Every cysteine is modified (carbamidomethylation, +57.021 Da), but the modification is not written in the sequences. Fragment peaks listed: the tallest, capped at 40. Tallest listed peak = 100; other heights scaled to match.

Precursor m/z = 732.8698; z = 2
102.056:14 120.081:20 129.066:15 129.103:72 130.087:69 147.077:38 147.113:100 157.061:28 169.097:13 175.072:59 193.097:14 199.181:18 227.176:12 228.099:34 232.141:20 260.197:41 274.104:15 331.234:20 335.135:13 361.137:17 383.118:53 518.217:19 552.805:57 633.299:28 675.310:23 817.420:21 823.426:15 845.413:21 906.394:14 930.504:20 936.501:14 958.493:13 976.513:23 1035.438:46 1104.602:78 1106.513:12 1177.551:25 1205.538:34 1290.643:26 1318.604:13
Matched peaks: y1+ at 147.113; y2+ at 260.197; y3+ at 331.234; y7+ at 823.426; y8+ at 936.501; y10+ at 1104.602; y10++ at 552.805; b2+ at 175.072; b4+ at 361.137; b10+ at 1035.438; b12+ at 1205.538; y1-H2O+ at 129.103; y1-NH3+ at 130.087; b2-H2O+ at 157.061; b3-H2O+ at 228.099; a2+ at 147.077; a12+ at 1177.551; int PA at 169.097; int SAD at 274.104; int PALNQE[+21.9819] at 675.310
Candidate: SSADPALNQEVALK with a sodium ion in place of a proton (+21.982 Da) (unlocalised) - 0.90
From protein: Hypoxia-inducible factor 1-alpha (HIF1A, Q16665)

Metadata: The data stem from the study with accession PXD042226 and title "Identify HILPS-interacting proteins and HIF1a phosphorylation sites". Sample from Homo sapiens. The proteins underwent trypsin digestion. MS/MS on Q Exactive, fragmentation by HCD.